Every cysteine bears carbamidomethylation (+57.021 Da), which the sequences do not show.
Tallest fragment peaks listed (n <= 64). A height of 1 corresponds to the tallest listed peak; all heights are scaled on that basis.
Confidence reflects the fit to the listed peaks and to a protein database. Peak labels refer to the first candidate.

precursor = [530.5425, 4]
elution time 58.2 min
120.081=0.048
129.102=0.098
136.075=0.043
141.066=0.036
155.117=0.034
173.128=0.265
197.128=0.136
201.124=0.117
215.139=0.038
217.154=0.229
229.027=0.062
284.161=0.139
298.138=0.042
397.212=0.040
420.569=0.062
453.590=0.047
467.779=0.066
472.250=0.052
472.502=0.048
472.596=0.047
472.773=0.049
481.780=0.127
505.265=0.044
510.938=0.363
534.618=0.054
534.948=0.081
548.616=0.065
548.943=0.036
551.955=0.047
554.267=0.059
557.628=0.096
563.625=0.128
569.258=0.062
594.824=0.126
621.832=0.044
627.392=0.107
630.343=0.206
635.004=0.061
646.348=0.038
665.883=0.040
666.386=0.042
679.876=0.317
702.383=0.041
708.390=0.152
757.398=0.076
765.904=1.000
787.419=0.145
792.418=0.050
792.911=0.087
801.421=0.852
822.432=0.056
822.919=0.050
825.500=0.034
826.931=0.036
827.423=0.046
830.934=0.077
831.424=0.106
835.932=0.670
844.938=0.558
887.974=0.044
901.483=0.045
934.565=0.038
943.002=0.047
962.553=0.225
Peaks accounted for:
m/z 217.15: y2
m/z 627.39: b6
m/z 825.50: b8
m/z 962.55: b9
m/z 481.78: b9 2+
m/z 594.82: b11 2+
m/z 630.34: b12 2+
m/z 420.57: b12 3+
m/z 679.88: b13 2+
m/z 453.59: b13 3+
m/z 708.39: b14 2+
m/z 472.60: b14 3+
m/z 765.90: b15 2+
m/z 510.94: b15 3+
m/z 801.42: b16 2+
m/z 534.62: b16 3+
m/z 844.94: b17 2+
m/z 563.63: b17 3+
m/z 901.48: b18 2+
m/z 635.00: b19 3+
m/z 787.42: y16-H2O 2+
m/z 830.93: y17-H2O 2+
m/z 472.77: b9-H2O 2+
m/z 621.83: b12-NH3 2+
m/z 757.40: b15-NH3 2+
m/z 792.42: b16-H2O 2+
m/z 792.91: b16-NH3 2+
m/z 835.93: b17-H2O 2+
m/z 943.00: b19-H2O 2+
m/z 173.13: internal-SL-CO
m/z 197.13: internal-VP
m/z 201.12: internal-SL
m/z 215.14: internal-LT
m/z 284.16: internal-SVP
m/z 298.14: internal-PEA
m/z 569.26: internal-PEAVGD
m/z 534.95: b16 3+ M+1
Shortlist:
1. KGRVSVPTHPEAVGDASLTVV: 99%
Chemical formula: C92H155N27O30; Error: -1.1 ppm; Explained intensity: 83%; Backbone bonds with an ion: 12 of 20; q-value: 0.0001; From protein: Versican core protein (VCAN, P13611); Species: Homo sapiens; Observed mass: 2118.141 Da; Residues whose order the peaks leave open: K1-V6, P7-T8, P10-E11

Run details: organism=Homo sapiens. Sample conditions: material: frontal cortex; clinical group: Alzheimer's disease. Proteolysis was carried out with Lys-N. The mass spectrometer used was Orbitrap Eclipse, with HCD as the fragmentation method.